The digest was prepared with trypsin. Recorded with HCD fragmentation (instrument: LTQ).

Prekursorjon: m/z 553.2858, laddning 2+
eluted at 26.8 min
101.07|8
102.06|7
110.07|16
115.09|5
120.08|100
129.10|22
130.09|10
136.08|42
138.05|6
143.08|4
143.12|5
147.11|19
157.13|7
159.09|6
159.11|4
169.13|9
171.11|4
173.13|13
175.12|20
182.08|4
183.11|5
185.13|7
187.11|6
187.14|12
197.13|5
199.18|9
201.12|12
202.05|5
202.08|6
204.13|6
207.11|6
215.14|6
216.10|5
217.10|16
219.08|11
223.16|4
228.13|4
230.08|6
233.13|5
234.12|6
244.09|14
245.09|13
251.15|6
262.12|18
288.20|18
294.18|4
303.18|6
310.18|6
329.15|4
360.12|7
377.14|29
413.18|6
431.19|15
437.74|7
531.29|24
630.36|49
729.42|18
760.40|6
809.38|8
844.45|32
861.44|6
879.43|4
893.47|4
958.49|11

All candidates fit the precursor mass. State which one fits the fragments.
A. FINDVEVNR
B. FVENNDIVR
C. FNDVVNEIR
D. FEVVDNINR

C. Matching b and y ions: 2 for A, 2 for B, 9 for C and 2 for D.

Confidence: confident
Ion assignments:
* 102.06 = immonium E
* 120.08 = immonium F
* 175.12 = y1
* 202.08 = int ND-CO
* 216.10 = int NE-CO
* 230.08 = int ND
* 234.12 = a2
* 244.09 = int NE
* 245.09 = b2-NH3
* 262.12 = b2
* 288.20 = y2
* 329.15 = int NDV
* 360.12 = b3-NH3
* 377.14 = b3
* 531.29 = y4
* 630.36 = y5
* 729.42 = y6
* 844.45 = y7
* 958.49 = y8